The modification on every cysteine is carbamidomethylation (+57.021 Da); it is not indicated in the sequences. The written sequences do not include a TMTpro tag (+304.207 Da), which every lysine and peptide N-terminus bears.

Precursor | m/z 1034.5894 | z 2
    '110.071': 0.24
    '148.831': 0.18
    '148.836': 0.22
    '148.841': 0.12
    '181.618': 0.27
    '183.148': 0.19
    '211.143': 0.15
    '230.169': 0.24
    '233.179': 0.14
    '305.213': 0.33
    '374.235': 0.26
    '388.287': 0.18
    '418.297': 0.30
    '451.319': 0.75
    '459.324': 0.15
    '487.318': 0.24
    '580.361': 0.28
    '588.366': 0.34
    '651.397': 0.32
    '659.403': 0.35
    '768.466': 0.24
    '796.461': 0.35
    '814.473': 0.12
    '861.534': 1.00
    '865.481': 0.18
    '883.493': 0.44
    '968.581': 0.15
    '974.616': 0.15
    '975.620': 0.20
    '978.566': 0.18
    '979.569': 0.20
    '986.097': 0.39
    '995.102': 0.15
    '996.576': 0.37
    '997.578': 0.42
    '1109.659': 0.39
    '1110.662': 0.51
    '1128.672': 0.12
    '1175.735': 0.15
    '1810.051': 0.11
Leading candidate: S[+79.9663]LTAHSLLPLAEK
Confidence in the match: 95%
Explained intensity: 62%
From protein: Ras GTPase-activating-like protein IQGAP3 (IQGAP3, Q86VI3)
Residues: 1424-1436
Interpreted peaks: {"451.319": "y1", "580.361": "y2", "651.397": "y3", "861.534": "y5", "974.616": "y6", "487.318": "b2-98", "588.366": "b3-98", "659.403": "b4-98", "796.461": "b5-98", "883.493": "b6-98", "996.576": "b7-98", "1109.659": "b8-98", "183.148": "int. LP-28", "211.143": "int. LP", "110.071": "immonium H", "305.213": "cleaved tag", "997.578": "b7-98+i", "1110.662": "b8-98+i"}

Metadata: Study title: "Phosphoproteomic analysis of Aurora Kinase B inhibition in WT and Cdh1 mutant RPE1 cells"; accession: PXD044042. organism=Homo sapiens. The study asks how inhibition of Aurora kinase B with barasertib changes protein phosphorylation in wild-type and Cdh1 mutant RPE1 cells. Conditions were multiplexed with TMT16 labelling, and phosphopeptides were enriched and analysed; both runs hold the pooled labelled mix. Recorded for this sample: strain: RPE1; material: cells; tmt mix: wild type and Cdh1 mutant, barasertib and untreated. Digestion of the proteins employed trypsin. Precursors were fragmented using HCD; instrument: Orbitrap Eclipse.